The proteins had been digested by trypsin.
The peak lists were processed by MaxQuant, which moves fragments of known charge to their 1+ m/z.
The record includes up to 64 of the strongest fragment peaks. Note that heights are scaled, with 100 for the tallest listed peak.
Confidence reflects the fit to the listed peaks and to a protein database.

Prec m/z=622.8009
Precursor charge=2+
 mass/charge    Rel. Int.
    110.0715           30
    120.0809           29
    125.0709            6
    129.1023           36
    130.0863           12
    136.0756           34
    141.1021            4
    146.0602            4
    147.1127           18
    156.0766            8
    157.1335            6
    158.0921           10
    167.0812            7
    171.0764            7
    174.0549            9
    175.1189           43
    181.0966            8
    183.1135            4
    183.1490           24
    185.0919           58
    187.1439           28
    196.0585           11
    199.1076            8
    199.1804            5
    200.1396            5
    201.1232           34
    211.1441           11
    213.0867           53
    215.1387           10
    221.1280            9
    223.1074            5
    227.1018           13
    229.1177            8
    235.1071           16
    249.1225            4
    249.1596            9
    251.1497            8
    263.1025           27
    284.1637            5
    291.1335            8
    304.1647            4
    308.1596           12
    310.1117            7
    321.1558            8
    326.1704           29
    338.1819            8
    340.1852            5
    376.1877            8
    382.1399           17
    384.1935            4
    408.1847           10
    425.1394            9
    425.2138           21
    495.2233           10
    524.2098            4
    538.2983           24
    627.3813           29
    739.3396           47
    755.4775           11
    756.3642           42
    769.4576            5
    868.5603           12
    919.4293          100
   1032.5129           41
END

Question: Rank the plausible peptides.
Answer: DPLYW(+31.99)ISYR 0.90

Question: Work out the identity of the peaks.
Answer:
- 136.0756: imm. Y
- 158.0921: y1-NH3
- 175.1189: y1
- 183.1135: IS-H2O internal
- 183.1490: PL-CO internal
- 185.0919: a2
- 201.1232: IS internal
- 211.1441: PL internal
- 213.0867: b2
- 308.1596: b3-H2O
- 321.1558: y2-NH3
- 326.1704: b3
- 338.1819: y2
- 382.1399: YW(+31.99) internal
- 408.1847: y3-NH3
- 425.2138: y3
- 495.2233: LYW(+31.99) internal
- 538.2983: y4
- 739.3396: y5-NH3
- 756.3642: y5
- 919.4293: y6
- 1032.5129: y7